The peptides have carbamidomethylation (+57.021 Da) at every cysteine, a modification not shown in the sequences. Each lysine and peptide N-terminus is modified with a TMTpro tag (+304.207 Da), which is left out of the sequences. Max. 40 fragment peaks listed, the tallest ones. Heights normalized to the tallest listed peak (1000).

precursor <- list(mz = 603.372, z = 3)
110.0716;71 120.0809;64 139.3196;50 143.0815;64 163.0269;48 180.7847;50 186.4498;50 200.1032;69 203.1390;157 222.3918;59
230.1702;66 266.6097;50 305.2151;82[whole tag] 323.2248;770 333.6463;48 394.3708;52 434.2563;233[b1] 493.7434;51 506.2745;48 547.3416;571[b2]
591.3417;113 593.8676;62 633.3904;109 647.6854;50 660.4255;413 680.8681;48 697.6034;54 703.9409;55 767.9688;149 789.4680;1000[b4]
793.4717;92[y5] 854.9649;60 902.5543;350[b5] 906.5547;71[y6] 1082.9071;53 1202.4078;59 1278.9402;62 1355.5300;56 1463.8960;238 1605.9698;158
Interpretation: ELELIIGGLDK
How sure: fairly high, 90%
Next best: ELLEIIGGLDK (very low, 10%)
Two adjacent residues could be the other way round.
PTMs: only the fixed ones
Chemical formula: C70[13C]14H144N14[15N]4O24
Bond coverage: 5 of 10
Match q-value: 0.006
Source protein: E3 ubiquitin-protein ligase (SMURF1, A0A9F5J7E3)
Species: Python bivittatus
Observed mass: 1807.094 Da
Order taken from the database: E3-L4, G7-K11

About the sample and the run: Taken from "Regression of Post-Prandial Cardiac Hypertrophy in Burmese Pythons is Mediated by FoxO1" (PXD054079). Sample from Python bivittatus. Conditions of this sample: material: heart ventricle tissue; mixed: pooled feeding timepoints (TMT multiplex). Digestion of the proteins employed trypsin. The spectra were recorded on Q Exactive HF-X. These are deconvoluted peaks, so an ion of higher charge, the precursor included, can appear at its 1+ m/z.